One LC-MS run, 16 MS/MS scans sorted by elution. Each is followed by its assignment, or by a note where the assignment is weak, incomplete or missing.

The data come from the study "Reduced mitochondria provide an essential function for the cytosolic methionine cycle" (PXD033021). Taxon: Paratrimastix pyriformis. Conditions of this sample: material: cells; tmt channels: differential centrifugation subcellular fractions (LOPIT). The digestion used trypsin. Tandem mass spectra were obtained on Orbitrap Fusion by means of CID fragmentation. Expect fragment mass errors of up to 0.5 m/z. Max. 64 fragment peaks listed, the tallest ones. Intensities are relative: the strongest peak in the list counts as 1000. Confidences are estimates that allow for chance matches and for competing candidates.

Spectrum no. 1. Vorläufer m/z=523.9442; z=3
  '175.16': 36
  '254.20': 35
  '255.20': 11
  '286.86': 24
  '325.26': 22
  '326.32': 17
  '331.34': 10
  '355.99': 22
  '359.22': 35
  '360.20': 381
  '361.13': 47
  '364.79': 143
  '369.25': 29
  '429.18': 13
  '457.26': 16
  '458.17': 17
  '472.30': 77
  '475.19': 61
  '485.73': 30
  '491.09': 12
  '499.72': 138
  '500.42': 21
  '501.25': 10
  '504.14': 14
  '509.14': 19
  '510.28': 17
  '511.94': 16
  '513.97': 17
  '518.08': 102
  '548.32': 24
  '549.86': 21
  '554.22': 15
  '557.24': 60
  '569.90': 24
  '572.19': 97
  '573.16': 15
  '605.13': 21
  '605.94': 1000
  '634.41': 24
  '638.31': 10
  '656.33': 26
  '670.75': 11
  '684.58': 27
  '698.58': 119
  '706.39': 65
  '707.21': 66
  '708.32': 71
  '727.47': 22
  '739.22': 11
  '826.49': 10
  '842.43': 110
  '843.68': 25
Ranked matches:
1. (tmt)-ELPSADRPN(deam)GQR (75%)
2. (tmt)-ELPSADRPNGQ(deam)R (15%)
The doubt is over which residue is modified.
Peak assignments under the best match:
y1	175.16
b1	359.22
y3	360.20
y3 M+1	361.13
y6++	364.79
b2	472.30
y4	475.19
b7++	499.72
precursor-H2O+++	518.08
b8++	548.32
y10++	549.86
y5	572.19
y5 M+1	573.16
b9++	605.94
b10++	634.41
b4	656.33
b11++	698.58
b5	727.47
b6	842.43

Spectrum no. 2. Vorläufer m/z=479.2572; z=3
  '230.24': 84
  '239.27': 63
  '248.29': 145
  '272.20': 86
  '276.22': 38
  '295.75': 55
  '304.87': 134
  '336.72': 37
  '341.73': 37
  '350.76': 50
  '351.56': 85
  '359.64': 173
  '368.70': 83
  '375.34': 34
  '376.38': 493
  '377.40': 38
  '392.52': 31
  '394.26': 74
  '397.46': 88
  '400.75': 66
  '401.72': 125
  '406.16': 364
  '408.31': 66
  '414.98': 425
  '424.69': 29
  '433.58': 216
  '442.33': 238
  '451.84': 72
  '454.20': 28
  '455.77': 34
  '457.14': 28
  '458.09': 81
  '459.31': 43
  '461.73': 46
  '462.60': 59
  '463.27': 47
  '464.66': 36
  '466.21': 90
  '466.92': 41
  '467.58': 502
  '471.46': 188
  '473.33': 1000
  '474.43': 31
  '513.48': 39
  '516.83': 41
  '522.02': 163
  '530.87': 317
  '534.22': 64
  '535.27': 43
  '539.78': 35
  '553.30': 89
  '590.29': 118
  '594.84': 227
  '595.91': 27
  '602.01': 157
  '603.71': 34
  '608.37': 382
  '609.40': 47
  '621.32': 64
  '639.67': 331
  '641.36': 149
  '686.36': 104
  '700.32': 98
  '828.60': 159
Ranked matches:
1. SQHTVFQMTK(tmt) (99%)
Explained intensity: 46%
Peak assignments:
y3++	304.87
b6++	350.76
y4++	368.70
y1	376.38
y1 M+1	377.40
b7++	414.98
y5++	442.33
b4	454.20
b8-H2O++	471.46
precursor-H2O+++	473.33
b9++	530.87
b5	553.30
y3-H2O	590.29
y8-H2O++	602.01
y3	608.37
y3 M+1	609.40
b6	700.32

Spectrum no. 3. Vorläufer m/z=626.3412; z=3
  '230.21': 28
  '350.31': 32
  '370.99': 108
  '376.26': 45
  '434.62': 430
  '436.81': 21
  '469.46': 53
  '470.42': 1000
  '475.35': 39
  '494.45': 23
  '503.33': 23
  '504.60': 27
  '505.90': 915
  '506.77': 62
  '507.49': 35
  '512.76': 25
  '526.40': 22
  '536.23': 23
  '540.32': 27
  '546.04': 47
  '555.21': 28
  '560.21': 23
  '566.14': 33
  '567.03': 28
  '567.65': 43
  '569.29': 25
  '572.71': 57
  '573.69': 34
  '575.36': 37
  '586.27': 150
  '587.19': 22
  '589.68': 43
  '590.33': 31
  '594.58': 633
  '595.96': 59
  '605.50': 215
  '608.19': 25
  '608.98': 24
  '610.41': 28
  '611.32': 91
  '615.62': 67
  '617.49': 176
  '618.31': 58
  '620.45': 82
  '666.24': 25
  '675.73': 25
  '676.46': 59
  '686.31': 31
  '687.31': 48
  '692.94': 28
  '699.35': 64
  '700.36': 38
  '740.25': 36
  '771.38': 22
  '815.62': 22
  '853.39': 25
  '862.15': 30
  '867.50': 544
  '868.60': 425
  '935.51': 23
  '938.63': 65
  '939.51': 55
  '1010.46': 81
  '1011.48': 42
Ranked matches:
1. (tmt)-AAPAAEQAAPAPVAEQR (99%)
Explained intensity: 24%
Peak assignments:
b6++	370.99
y8++	434.62
y4	503.33
b4	540.32
y11++	569.29
b5	611.32
precursor-H2O+++	620.45
y6	699.35
y8	867.50
y9	938.63
b9	1010.46
b9 M+1	1011.48

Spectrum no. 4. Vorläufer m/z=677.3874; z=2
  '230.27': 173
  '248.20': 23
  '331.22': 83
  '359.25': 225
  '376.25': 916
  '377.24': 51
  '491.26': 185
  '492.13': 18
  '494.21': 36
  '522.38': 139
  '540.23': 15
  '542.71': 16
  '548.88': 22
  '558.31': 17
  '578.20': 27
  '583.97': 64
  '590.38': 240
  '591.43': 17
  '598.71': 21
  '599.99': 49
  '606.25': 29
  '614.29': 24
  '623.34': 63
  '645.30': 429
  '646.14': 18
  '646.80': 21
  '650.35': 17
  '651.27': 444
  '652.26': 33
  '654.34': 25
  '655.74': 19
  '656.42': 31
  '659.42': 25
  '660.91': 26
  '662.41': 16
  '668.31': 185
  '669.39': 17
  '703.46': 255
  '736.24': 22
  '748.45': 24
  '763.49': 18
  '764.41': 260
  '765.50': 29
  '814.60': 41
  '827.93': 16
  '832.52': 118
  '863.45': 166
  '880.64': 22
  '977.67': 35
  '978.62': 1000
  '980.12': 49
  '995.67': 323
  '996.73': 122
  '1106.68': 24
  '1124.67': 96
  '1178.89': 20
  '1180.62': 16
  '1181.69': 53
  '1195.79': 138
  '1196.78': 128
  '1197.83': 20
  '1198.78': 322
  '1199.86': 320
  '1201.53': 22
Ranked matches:
1. (tmt)-EYQ(deam)IVDK(tmt) (99%)
Explained intensity: 67%
Peak assignments:
a1	331.22
b1	359.25
y1	376.25
y1 M+1	377.24
y2	491.26
y2 M+1	492.13
a2	494.21
b2	522.38
y3	590.38
y3 M+1	591.43
a3	623.34
b3	651.27
b3 M+1	652.26
precursor-H2O++	668.31
y4	703.46
b4	764.41
b4 M+1	765.50
y5-H2O	814.60
y5	832.52
b5	863.45
y6-H2O	977.67
b6	978.62
y6	995.67
y6 M+1	996.73

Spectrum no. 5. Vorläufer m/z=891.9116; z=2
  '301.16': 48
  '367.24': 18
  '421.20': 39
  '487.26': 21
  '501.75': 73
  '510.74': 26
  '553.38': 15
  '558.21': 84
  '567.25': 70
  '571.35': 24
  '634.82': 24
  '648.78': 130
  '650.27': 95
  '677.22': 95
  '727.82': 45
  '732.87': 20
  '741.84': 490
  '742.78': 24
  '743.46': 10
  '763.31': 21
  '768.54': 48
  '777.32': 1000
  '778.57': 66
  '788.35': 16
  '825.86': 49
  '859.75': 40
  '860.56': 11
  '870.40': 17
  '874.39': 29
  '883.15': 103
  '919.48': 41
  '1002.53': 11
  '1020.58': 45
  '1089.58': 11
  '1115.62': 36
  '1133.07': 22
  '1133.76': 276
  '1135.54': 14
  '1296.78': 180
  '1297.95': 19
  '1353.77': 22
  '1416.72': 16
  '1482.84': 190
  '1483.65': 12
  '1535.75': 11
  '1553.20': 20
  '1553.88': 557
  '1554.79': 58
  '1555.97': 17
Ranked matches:
1. (tmt)-HGFGC(cam)MTIYGEAPN (99%)
Explained intensity: 78%
Peak assignments:
y3	301.16
y5	487.26
b3	571.35
b9++	648.78
y6	650.27
b11++	741.84
y7	763.31
b12++	777.32
precursor-H2O++	883.15
b6	919.48
b7	1020.58
b8-H2O	1115.62
b8	1133.76
b9	1296.78
b9 M+1	1297.95
b10	1353.77
b11	1482.84
b11 M+1	1483.65
b12	1553.88
b12 M+1	1554.79

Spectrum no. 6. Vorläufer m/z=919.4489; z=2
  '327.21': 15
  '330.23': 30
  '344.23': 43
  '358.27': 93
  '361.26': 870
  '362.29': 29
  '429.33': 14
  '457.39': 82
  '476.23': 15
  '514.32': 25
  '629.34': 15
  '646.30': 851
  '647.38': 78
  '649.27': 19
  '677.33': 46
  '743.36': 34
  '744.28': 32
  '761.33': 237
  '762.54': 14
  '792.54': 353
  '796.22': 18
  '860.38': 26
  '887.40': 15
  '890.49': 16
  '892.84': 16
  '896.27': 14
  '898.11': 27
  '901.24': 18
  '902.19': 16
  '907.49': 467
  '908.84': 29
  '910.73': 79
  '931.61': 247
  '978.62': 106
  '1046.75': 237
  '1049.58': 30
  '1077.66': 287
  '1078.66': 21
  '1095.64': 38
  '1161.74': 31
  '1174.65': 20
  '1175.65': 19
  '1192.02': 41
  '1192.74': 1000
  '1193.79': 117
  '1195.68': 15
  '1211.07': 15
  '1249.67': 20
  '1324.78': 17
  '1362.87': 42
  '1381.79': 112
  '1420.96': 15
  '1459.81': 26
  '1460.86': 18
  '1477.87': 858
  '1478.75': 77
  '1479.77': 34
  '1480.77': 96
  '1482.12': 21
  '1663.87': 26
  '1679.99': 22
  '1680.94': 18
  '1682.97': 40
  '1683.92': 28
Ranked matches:
1. (tmt)-QVGYDDAVN(deam)GIDWR (99%)
Explained intensity: 92%
Peak assignments:
a1	330.23
y2-NH3	344.23
b1	358.27
y2	361.26
y2 M+1	362.29
b2	457.39
b3	514.32
y5	646.30
y5 M+1	647.38
b4	677.33
y6-H2O	743.36
y6	761.33
b5	792.54
y7	860.38
b6-NH3	890.49
b6	907.49
precursor-H2O++	910.73
y8	931.61
b7	978.62
y9	1046.75
a8	1049.58
b8	1077.66
b8 M+1	1078.66
y10	1161.74
b9-H2O	1174.65
b9	1192.74
b9 M+1	1193.79
b10	1249.67
b11	1362.87
y12	1381.79
b12-H2O	1459.81
b12	1477.87
b12 M+1	1478.75
y13	1480.77
b13	1663.87

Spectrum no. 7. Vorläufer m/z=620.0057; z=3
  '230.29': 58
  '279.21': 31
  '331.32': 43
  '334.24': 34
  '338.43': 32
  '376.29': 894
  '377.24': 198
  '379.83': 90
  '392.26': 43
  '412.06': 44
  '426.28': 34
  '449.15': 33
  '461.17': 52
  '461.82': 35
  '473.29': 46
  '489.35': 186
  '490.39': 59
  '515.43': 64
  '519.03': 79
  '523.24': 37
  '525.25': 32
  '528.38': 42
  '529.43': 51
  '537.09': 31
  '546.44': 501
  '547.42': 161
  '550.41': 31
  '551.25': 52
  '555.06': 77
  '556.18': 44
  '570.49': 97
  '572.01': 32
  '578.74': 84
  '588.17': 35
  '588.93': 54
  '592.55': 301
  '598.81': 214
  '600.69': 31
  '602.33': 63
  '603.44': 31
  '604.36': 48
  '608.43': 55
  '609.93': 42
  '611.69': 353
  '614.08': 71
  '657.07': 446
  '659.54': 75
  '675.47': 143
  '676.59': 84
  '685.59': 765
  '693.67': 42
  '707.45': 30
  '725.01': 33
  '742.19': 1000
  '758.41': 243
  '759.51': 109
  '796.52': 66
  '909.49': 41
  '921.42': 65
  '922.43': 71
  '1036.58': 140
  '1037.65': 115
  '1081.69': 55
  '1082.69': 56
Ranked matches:
1. (tmt)-EQTAVYDFQ(deam)GLK(tmt) (99%)
Explained intensity: 69%
Peak assignments:
a1	331.32
y1	376.29
y1 M+1	377.24
b5++	379.83
y2	489.35
y2 M+1	490.39
y3-H2O	528.38
y3-NH3	529.43
y3	546.44
y3 M+1	547.42
b3-H2O	570.49
b8++	592.55
b9++	657.07
b4	659.54
y4	675.47
b10++	685.59
b11++	742.19
b5	758.41
b5 M+1	759.51
b7	1036.58
b7 M+1	1037.65

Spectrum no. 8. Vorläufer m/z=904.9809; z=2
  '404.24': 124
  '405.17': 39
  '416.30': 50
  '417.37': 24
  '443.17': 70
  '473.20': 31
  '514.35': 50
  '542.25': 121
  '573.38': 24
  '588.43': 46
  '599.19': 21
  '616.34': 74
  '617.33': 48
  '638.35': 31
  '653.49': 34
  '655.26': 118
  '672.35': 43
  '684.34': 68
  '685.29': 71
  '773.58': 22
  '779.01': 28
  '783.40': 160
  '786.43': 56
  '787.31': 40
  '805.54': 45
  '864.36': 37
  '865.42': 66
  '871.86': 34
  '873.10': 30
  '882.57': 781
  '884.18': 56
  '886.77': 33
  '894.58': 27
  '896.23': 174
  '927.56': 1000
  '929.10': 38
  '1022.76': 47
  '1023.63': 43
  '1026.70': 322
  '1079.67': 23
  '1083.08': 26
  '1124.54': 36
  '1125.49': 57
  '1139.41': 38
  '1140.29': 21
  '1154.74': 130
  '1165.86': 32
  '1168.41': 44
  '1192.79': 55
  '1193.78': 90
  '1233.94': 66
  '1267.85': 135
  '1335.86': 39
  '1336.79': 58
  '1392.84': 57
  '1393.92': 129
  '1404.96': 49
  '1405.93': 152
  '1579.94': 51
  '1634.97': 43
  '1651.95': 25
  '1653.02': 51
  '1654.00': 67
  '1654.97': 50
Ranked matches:
1. (tmt)-WGPNPLQ(deam)GLPDSAAR (80%)
2. none of these (20%)
Peak assignments:
y4	404.24
y4 M+1	405.17
b1	416.30
b2	473.20
a3	542.25
y6	616.34
b4	684.34
y8	786.43
b6	894.58
precursor-H2O++	896.23
y11	1125.49
b9	1193.78
y13	1336.79
y14	1393.92
b11	1405.93
b14	1634.97

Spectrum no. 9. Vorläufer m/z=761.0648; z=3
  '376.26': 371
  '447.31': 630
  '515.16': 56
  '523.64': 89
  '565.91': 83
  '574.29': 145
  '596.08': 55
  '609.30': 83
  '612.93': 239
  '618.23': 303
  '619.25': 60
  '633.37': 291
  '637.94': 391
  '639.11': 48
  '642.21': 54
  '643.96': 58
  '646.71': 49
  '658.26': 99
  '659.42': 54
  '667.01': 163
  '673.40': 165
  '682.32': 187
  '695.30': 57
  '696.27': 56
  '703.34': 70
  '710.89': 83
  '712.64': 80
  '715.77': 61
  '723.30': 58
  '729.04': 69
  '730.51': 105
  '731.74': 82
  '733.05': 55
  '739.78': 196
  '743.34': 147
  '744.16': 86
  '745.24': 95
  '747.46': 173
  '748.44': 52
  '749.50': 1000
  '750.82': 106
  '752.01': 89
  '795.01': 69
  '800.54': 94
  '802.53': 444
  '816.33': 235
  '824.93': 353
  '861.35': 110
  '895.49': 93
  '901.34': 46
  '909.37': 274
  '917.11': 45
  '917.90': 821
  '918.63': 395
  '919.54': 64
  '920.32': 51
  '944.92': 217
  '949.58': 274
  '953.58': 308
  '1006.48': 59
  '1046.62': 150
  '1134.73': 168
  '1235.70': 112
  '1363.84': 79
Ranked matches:
1. (tmt)-PDNFVFGQTGAGNNWAK(tmt) (99%)
Explained intensity: 61%
Peak assignments:
y1	376.26
y2	447.31
y8++	523.64
y9++	574.29
b9-H2O++	609.30
b9++	618.23
y3	633.37
b10-H2O++ or y10++	637.94
y11++	667.01
b11-H2O++	673.40
b11++	682.32
b4	703.34
b12++	710.89
y4-NH3	730.51
y4	747.46
y4 M+1	748.44
b5	802.53
b14++	824.93
y5	861.35
b15++	917.90
y6	918.63
y6 M+1	919.54
b6	949.58
b16++	953.58
b7	1006.48
y8	1046.62
b8	1134.73
b9	1235.70
b11	1363.84

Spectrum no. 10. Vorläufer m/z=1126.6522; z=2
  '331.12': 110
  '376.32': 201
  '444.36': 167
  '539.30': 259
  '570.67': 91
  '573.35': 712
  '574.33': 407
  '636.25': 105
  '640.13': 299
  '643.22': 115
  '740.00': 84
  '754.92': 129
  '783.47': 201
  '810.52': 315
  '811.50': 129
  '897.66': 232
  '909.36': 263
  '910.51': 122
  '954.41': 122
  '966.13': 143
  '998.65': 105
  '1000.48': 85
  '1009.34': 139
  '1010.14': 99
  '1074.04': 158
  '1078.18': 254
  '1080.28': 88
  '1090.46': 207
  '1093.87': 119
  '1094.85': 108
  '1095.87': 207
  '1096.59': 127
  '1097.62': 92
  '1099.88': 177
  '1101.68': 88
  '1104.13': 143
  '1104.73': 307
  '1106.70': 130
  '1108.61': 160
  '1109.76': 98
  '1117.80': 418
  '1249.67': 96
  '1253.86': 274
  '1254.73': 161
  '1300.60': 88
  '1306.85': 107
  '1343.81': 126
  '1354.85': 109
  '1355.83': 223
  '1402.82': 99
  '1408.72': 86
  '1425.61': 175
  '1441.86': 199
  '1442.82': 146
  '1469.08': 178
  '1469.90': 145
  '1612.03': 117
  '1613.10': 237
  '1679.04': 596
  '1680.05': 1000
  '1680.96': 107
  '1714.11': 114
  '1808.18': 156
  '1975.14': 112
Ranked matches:
1. (tmt)-TLEPINTGTSVVGITYK(tmt) selected as M+1 (99%)
Explained intensity: 42%
Peak assignments:
b1	331.12
y1	376.32
b2	444.36
y2	539.30
b3	573.35
b5	783.47
y5	810.52
y5 M+1	811.50
b6	897.66
y6	909.36
y6 M+1	910.51
b7	998.65
y8	1095.87
y10	1253.86
y10 M+1	1254.73
y11	1354.85
b12	1441.86
b12 M+1	1442.82
y12	1469.08
y12 M+1	1469.90
b14	1612.03
y14	1679.04
y15	1808.18

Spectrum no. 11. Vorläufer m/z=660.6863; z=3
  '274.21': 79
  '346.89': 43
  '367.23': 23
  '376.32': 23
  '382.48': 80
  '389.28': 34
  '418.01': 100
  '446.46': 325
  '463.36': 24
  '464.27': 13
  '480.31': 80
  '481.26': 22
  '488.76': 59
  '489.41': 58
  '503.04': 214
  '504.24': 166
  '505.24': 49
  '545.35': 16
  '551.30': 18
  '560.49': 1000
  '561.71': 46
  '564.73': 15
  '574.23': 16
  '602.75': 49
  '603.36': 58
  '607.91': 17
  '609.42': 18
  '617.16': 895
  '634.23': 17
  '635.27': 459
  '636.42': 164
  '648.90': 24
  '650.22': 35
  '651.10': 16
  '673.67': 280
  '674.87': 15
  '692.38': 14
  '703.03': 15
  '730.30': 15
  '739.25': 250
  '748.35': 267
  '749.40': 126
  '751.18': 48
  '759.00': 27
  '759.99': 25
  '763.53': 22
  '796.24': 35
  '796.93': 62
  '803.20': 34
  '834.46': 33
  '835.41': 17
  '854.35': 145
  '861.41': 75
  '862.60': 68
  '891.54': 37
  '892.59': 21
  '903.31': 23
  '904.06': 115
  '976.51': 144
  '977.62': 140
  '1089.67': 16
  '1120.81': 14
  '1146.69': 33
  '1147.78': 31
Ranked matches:
1. (tmt)-HIPDAAGLDLLMDN(deam)VR (98%)
Explained intensity: 82%
Peak assignments:
y2	274.21
b4++	346.89
b1	367.23
b5++	382.48
y3	389.28
b6++	418.01
b7++	446.46
b2	480.31
b2 M+1	481.26
y8++	488.76
b8++	503.04
y4	504.24
y4 M+1	505.24
b9++	560.49
b10++	617.16
y5	635.27
y5 M+1	636.42
b11++	673.67
b4	692.38
b12++	739.25
y6	748.35
y6 M+1	749.40
b5	763.53
b6	834.46
b6 M+1	835.41
b14++	854.35
y7	861.41
b7	891.54
b7 M+1	892.59
y8	976.51
y10	1146.69

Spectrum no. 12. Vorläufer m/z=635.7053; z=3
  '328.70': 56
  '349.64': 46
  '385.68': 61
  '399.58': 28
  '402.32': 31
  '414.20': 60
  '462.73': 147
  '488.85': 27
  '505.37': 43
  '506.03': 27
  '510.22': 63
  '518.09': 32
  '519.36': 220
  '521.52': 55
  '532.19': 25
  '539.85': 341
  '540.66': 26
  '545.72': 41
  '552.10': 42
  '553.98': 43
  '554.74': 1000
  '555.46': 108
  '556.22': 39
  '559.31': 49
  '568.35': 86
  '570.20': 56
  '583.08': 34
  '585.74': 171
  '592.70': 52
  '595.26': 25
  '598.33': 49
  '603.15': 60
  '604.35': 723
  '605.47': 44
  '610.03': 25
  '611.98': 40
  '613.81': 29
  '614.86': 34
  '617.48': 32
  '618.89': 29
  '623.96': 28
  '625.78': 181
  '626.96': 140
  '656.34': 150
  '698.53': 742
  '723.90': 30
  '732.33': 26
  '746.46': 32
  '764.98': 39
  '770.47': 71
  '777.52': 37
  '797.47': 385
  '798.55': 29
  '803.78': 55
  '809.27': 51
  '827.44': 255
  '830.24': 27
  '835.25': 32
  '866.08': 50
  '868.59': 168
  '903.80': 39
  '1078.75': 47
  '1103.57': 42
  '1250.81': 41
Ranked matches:
1. (tmt)-ATPAEAGPLAVPLELAR (99%)
Explained intensity: 63%
Peak assignments:
b2	402.32
b8++	462.73
b9++	519.36
y10++	539.85
b10++	554.74
y11++	568.35
b11++ or y12++	604.35
y6	698.53
b6	770.47
y7	797.47
y7 M+1	798.55
b7	827.44
b16++	866.08
y8	868.59
y10	1078.75

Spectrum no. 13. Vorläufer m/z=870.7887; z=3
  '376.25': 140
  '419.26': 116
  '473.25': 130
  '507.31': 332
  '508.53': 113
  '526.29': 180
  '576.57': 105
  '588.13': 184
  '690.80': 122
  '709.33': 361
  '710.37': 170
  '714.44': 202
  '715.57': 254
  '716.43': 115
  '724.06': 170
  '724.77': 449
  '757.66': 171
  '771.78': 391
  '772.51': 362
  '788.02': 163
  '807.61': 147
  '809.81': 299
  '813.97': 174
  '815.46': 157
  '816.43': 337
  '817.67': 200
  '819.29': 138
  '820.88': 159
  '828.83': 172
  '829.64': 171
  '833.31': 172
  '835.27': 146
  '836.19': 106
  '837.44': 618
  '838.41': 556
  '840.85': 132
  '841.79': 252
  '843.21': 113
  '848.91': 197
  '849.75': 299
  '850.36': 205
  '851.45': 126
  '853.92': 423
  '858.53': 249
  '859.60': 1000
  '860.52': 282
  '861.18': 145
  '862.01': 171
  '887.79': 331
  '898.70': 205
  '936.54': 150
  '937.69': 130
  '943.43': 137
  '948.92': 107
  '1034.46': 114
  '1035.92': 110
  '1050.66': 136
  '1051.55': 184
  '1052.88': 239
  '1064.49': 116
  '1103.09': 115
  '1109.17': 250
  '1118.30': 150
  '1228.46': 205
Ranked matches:
1. (tmt)-IFLDNDNLGDTLGGVQN(deam)SMK(tmt) (85%)
2. none of these (15%)
Explained intensity: 26%
Peak assignments:
y1	376.25
y2	507.31
y4	709.33
y4 M+1	710.37
b11-H2O++	715.57
b11++	724.77
b12-H2O++	771.78
b5-NH3	815.46
y5	837.44
b15++	887.79
y6	936.54
y8	1050.66
b19++	1118.30

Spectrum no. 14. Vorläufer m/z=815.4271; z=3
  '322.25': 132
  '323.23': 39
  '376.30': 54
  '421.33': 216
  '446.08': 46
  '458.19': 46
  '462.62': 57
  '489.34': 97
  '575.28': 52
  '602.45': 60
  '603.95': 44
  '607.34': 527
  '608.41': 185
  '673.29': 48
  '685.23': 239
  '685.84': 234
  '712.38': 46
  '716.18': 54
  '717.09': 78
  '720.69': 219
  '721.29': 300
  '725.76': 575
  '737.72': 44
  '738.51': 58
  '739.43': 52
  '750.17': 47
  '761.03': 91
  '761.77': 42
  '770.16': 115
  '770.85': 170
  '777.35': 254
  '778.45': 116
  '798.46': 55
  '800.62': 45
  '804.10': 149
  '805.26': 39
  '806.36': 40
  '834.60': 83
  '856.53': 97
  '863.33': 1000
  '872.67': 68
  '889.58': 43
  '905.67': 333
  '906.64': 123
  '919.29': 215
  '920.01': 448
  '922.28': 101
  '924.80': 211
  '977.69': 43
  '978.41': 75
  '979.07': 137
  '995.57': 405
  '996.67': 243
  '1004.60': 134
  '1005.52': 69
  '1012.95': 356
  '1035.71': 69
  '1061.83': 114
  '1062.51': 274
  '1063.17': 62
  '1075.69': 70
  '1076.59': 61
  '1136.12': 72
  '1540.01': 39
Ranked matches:
1. (tmt)-MTIYGEAPNYAVQGLWVFR (99%)
Explained intensity: 65%
Peak assignments:
y2	322.25
y3	421.33
b3	575.28
b9++	603.95
y4	607.34
y4 M+1	608.41
b10++	685.23
b11++	721.29
y12++	725.76
b4	738.51
y13++	761.03
b12++	770.85
y6 or b5-H2O	777.35
b13++	834.60
b14++	863.33
y7	905.67
y7 M+1	906.64
b15++	919.29
b7-H2O	977.69
b7	995.57
b7 M+1	996.67
y8	1004.60
y8 M+1	1005.52
b16++	1012.95
b17++	1062.51
y9	1075.69
y9 M+1	1076.59
b12	1540.01

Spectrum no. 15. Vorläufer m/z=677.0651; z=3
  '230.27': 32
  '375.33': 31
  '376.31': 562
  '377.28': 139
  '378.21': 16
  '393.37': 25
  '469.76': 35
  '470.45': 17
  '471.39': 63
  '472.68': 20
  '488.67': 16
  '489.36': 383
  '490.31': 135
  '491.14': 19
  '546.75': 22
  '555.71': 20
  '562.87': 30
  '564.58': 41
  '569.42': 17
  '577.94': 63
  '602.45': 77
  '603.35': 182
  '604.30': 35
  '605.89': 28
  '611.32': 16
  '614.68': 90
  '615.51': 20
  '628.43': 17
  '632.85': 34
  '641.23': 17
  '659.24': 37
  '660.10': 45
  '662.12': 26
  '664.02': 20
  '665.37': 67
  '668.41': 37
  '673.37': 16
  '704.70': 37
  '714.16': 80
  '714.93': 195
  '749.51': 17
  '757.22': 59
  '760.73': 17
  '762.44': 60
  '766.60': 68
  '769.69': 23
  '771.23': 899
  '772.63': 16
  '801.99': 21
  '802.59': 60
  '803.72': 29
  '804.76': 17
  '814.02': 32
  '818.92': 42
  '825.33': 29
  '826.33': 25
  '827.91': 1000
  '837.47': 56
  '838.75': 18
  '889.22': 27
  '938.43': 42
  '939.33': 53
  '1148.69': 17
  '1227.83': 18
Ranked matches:
1. (tmt)-YPLYATW(kyn)VEALLK(tmt) (85%)
2. none of these (15%)
Explained intensity: 69%
Peak assignments:
y1	376.31
y1 M+1	377.28
b1	393.37
b6++	469.76
y2-H2O	471.39
y2	489.36
y3	602.45
b3	603.35
b3 M+1	604.30
b8++	614.68
y10++	714.16
b11++	771.23
y5	802.59
y5 M+1	803.72
b12++	827.91
b5	837.47
b6	938.43

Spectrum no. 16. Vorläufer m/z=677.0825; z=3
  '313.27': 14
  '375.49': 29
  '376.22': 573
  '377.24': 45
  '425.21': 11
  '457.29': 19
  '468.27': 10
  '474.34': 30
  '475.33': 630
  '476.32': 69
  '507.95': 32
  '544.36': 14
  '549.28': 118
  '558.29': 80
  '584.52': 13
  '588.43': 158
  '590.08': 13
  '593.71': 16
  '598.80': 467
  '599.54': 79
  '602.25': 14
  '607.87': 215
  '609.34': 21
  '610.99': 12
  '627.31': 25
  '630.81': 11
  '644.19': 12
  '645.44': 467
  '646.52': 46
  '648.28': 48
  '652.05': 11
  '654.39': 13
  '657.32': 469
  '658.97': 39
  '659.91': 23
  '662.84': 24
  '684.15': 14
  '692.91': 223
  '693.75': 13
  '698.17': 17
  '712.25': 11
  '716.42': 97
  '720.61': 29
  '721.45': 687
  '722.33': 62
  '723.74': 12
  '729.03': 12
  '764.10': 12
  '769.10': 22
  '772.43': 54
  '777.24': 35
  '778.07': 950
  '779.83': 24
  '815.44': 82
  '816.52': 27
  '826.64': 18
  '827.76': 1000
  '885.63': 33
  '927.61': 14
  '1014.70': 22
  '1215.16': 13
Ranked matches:
1. (tmt)-TN(deam)GVGLLETVVAGLVK(tmt) (95%)
Explained intensity: 90%
Peak assignments:
y1	376.22
y1 M+1	377.24
y2	475.33
y2 M+1	476.32
b8++	507.95
b9-H2O++	549.28
b9++	558.29
y3	588.43
b10-H2O++	598.80
b10++	607.87
y4	645.44
y4 M+1	646.52
b11-H2O++	648.28
b11++	657.32
b12++	692.91
y5	716.42
b13++	721.45
b14-H2O++	769.10
b6	772.43
b14++	778.07
y6	815.44
y6 M+1	816.52
b15++	827.76
b7	885.63
b8	1014.70